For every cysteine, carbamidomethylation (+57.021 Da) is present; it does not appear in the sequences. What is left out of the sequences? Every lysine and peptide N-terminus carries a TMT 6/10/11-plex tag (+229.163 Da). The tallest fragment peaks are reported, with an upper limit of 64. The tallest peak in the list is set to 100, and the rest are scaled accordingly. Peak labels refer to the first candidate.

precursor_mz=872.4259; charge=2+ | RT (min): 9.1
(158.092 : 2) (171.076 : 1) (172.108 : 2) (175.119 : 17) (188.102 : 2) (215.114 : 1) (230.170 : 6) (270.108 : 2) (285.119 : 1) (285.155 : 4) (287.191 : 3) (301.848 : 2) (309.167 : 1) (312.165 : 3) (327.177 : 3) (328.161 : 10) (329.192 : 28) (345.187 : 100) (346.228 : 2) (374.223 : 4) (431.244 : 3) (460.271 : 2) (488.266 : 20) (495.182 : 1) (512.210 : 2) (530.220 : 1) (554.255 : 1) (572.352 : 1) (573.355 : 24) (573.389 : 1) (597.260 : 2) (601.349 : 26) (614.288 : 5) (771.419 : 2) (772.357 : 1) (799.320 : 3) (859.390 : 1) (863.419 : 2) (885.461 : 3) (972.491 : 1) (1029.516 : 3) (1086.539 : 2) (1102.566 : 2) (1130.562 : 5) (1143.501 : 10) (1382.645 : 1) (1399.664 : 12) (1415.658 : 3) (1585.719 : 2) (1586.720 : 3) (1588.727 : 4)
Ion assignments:
mz,ion
158.092,y1-NH3
171.076,internal-P[Oxidation]G
175.119,y1
215.114,y2-NH3
230.170,tag ion
270.108,internal-PGD
285.119,internal-P[Oxidation]GN
287.191,b1
327.177,y3-H2O
328.161,y3-NH3
345.187,y3
346.228,a2
374.223,b2
431.244,b3
460.271,a4
488.266,b4
530.220,internal-P[Oxidation]GNSGT
573.355,a5
597.260,y6-NH3
601.349,b5
614.288,y6
771.419,b7
772.357,y8
859.390,y9
863.419,p-H2O^2+
885.461,b8
972.491,b9
1029.516,b10
1102.566,a11
1130.562,b11
1143.501,y12
1382.645,b14-NH3
1399.664,b14
What it could be:
* GSGGIP[Oxidation]GNSGTPGDP[Oxidation]GR (moderate, 75%)
Measured neutral mass: 1742.837 Da

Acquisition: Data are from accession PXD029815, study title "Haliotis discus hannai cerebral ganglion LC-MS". Sample origin: Haliotis discus hannai. Experimental condition: run type: fraction series; material: cerebral ganglion; time of day: 00:00 (group D) and 12:00 (group L) mixed in TMT set. The proteins were cleaved with trypsin. The measurements used LTQ FT as the mass spectrometer and HCD for fragmentation.